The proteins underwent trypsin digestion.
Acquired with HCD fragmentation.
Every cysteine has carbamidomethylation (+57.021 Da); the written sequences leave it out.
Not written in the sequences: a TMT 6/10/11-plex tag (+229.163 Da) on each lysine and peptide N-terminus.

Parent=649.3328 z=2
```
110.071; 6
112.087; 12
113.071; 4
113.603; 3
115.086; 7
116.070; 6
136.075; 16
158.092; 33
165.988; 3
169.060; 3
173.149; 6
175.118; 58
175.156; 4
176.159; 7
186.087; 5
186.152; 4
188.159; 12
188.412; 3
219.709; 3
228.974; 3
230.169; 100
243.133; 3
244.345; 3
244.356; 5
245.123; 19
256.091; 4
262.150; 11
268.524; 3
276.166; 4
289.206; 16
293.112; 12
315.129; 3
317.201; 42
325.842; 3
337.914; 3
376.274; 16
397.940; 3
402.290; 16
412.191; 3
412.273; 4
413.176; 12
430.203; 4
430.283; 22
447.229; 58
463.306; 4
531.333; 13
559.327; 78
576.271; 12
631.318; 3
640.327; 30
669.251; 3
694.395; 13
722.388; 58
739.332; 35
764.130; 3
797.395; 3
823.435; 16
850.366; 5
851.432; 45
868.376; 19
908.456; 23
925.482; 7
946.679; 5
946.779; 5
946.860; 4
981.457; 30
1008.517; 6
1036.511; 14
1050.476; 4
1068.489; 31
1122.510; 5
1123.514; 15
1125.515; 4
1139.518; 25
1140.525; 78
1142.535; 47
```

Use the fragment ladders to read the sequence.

The precursor ion at m/z 649.3328 carries charge 2+, so its neutral mass is 1296.651 Da.

y ladder, starting at 19.018 for water plus a proton, read from the C-terminus:
y1 175.118: +156.100 = R
y2 262.150: +87.032 = S
y4 447.229: +185.079 = tentatively A + N, or G + Q, order unknown
y5 576.271: +129.042 = E
y6 739.332: +163.061 = Y
y7 868.376: +129.044 = E
y8 981.457: +113.081 = L/I
Beyond the last y ion, up to the whole peptide (MH+): 316.20 = S with the terminal +229.16

Series: b; read from: N-terminus; start: a proton (1.007):
b1 317.201: +316.194 = S with the terminal +229.16
b2 430.283: +113.082 = L/I
b3 559.327: +129.044 = E
b4 722.388: +163.061 = Y
b5 851.432: +129.044 = E
b6 908.456: +57.024 = G
b7 1036.511: +128.055 = Q
From the last b ion to the whole peptide (MH+ - H2O): 243.14 = tentatively R + S, order unknown

Spectrum assigned to SLEYEGQSR (calc. 1296.651 Da). The ladders do not distinguish L from I.

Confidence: confident
Ion assignments:
mz,ion
175.118,y1
262.150,y2
447.229,y4
576.271,y5
739.332,y6
868.376,y7
981.457,y8
317.201,b1
430.283,b2
559.327,b3
722.388,b4
851.432,b5
908.456,b6
1036.511,b7
158.092,y1-NH3
245.123,y2-NH3
430.203,y4-NH3
850.366,y7-H2O
412.273,b2-H2O
289.206,a1
402.290,a2
531.333,a3
694.395,a4
823.435,a5
1008.517,a7
640.327,prec-H2O(2+)
186.087,internal GQ
243.133,internal LE
293.112,internal EY
315.129,internal EGQ
112.087,immonium R-NH3
136.075,immonium Y
230.169,whole tag